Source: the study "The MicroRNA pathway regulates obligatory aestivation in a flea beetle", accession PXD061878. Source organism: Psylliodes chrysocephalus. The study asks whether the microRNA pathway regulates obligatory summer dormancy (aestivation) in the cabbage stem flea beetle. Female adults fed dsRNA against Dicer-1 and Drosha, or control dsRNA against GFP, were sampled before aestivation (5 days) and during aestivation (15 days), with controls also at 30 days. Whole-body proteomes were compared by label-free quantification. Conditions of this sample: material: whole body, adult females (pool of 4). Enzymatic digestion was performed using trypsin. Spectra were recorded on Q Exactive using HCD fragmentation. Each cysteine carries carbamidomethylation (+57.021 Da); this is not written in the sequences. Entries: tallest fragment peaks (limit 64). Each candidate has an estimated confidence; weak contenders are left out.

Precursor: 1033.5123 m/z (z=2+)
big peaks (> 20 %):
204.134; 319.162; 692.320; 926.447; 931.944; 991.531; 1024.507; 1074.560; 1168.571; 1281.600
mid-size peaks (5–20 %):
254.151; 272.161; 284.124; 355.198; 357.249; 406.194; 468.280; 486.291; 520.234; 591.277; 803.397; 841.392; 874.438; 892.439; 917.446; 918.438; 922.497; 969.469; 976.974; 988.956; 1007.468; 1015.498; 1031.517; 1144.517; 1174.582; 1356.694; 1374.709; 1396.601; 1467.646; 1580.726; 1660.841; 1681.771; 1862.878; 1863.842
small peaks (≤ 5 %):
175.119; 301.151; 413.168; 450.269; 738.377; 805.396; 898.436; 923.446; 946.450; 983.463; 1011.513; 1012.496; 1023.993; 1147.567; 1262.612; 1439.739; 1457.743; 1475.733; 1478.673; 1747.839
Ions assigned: 204.13 = y2; 319.16 = y3; 406.19 = y4; 520.23 = y5; 591.28 = y6; 692.32 = y7; 805.40 = y8; 892.44 = y9; 1007.47 = y10; 1144.52 = y11; 1281.60 = y12; 1396.60 = y13; 1467.65 = y14; 1580.73 = y15; 1681.77 = y16; 841.39 = y16^2+; 976.97 = y19^2+; 272.16 = b3; 486.29 = b5; 922.50 = b9; 1174.58 = b11; 1374.71 = b13; 1475.73 = b14; 738.38 = b14^2+; 1660.84 = b16; 1747.84 = b17; 874.44 = b17^2+; 1862.88 = b18; 931.94 = b18^2+; 301.15 = y3-H2O; 254.15 = b3-H2O; 468.28 = b5-H2O; 1356.69 = b13-H2O; 1457.74 = b14-H2O; 923.45 = b18-NH3^2+; 1024.51 = prec-H2O^2+
Proposed peptides:
- ISAITLADHHDSITANSN(deam)GK | 0.99
Error: +1.2 ppm
Explained intensity: 57%
Backbone bonds with an ion: 17 of 19
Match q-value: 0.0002
Protein's organism: Psylliodes chrysocephalus
Measured neutral mass: 2065.010 Da
Order not fixed by the main ion series: S2-A3, G19-K20